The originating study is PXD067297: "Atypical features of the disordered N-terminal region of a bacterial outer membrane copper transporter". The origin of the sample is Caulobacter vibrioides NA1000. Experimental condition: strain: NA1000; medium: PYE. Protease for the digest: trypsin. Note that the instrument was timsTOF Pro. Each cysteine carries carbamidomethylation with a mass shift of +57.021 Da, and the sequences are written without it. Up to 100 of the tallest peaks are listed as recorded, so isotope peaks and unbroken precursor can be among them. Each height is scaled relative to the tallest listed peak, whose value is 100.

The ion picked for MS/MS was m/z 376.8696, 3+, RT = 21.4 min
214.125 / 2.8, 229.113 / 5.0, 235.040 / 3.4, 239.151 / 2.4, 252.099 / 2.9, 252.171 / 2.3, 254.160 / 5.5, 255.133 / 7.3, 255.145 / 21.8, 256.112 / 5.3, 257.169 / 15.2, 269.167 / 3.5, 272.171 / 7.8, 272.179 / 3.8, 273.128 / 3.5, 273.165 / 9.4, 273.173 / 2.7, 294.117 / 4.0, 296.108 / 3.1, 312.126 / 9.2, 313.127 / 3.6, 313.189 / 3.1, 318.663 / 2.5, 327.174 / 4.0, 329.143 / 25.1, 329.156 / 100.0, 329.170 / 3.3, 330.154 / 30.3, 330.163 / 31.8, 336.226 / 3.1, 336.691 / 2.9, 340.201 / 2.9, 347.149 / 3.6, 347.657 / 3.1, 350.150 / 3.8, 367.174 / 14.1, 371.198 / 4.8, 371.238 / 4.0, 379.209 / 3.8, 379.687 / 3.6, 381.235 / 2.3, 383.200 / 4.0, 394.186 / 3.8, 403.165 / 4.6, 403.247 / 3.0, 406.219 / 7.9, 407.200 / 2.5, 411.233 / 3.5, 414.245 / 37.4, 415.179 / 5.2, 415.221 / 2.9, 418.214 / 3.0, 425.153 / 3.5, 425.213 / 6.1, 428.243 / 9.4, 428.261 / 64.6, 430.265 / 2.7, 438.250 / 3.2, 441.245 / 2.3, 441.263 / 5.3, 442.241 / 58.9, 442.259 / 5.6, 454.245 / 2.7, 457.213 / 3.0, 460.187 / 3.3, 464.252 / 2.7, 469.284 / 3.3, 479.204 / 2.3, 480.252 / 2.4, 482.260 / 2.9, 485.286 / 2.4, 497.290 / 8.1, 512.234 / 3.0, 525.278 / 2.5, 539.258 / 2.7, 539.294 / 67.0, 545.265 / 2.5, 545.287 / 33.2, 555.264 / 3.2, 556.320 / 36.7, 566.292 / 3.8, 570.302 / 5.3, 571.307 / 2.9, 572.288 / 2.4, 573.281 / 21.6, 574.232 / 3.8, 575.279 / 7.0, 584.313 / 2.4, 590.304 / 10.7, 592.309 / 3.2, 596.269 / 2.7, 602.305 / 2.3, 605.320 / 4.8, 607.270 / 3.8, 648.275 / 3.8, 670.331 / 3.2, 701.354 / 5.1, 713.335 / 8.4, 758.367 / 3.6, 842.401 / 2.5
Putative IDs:
1. GRDLMQGVPR [99%]
PTMs: none; Molecular formula: C46H81N17O14S; Calculated monoisotopic mass: 1127.5870 Da; Share of listed intensity explained: 59%; Bond coverage: 6 of 9; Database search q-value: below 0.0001; Source protein: Cell shape-determining protein MreB (mreB, A0A0H3C7V4); Protein's organism: Caulobacter vibrioides; Measured neutral mass: 1127.587 Da
Peak annotations: 254.160: y(2)-H2O+; 255.145: y(2)-NH3+; 272.171: y(2)+; 312.126: b(3)-NH3+; 313.127: b(3)-NH3+ 13C; 329.156: b(3)+; 330.163: b(3)+ 13C; 371.198: parent-NH3+++; 371.238: y(3)+; 379.687: b(7)++; 411.233: y(4)-NH3+; 414.245: a(4)+; 425.213: b(4)-NH3+; 428.261: y(4)+; 442.241: b(4)+; 539.294: y(5)-NH3+; 545.287: a(5)+; 555.264: b(5)-H2O+; 556.320: y(5)+; 573.281: b(5)+; 670.331: y(6)-NH3+; 758.367: b(7)+